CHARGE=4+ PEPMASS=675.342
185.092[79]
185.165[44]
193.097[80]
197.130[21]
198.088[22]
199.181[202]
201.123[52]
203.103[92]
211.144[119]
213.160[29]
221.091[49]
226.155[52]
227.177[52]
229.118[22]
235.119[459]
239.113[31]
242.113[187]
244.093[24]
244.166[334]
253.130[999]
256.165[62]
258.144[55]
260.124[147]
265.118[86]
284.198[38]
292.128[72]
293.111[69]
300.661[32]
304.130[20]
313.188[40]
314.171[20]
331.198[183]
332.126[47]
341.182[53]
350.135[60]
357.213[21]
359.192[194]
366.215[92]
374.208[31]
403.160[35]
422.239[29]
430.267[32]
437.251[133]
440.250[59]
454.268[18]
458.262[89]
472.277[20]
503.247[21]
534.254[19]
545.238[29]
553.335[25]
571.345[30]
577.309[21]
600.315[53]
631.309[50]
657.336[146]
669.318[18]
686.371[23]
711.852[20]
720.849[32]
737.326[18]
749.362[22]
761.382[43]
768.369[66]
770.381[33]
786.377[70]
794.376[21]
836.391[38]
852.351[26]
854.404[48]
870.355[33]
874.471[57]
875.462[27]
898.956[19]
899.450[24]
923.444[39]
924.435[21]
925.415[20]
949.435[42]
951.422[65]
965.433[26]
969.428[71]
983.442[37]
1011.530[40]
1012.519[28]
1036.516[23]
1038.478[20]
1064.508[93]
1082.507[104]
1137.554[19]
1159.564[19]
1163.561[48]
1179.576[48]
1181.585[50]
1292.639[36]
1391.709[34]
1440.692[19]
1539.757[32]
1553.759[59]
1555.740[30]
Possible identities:
1. TTGVVLDSGDGVTHTVPIYEGYALPH, 99%
Molecular formula: C121H184N30O40; Calculated mass: 2697.3286 Da; Intensity explained: 68%; Bonds covered: 15 of 25; Order taken from the database: S8-T15, P17-I18, P25-H26
Peaks accounted for: 253.130: y2 | 235.119: y2-H2O | 359.192: b4 | 242.113: b3-H2O | 331.198: a4 | 260.124: b3 | 657.336: y6 | 437.251: y4 | 211.144: internal-PI | 1064.508: y20++ | 203.103: b2 | 366.215: y3 | 458.262: b5 | 265.118: internal-YE-CO | 193.097: internal-GY-CO | 185.092: b2-H2O | 292.128: internal-GYA | 786.377: y7 | 293.111: internal-YE | 768.369: y7-H2O | 256.165: internal-GVV | 350.135: internal-YEG | 440.250: b5-H2O | 258.144: internal-TGV | 341.182: b4-H2O | 600.315: y5 | 201.123: internal-VT | 221.091: internal-GY | 332.126: internal-YEG-H2O | 185.165: internal-VL-CO | 761.382: b16-H2O++ | 949.435: y8 | 770.381: b16++ | 430.267: a5 | 1539.757: b16 | 720.849: b15++ | 300.661: y5++ | 374.208: internal-PIY | 239.113: internal-TH | 571.345: b6 | 213.160: internal-VL | 875.462: b18++ | 553.335: b6-H2O | 686.371: b7 | 229.118: internal-LD | 357.213: internal-TGVV | 503.247: internal-PIYE | 197.130: internal-VP | 711.852: b15-H2O++ | 1440.692: b15 | 1159.564: y10

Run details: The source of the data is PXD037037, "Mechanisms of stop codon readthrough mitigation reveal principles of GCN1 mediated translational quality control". Species in the dataset: Caenorhabditis elegans and Homo sapiens. Proteolytic enzyme: trypsin. Run on Q Exactive HF, fragmented with HCD.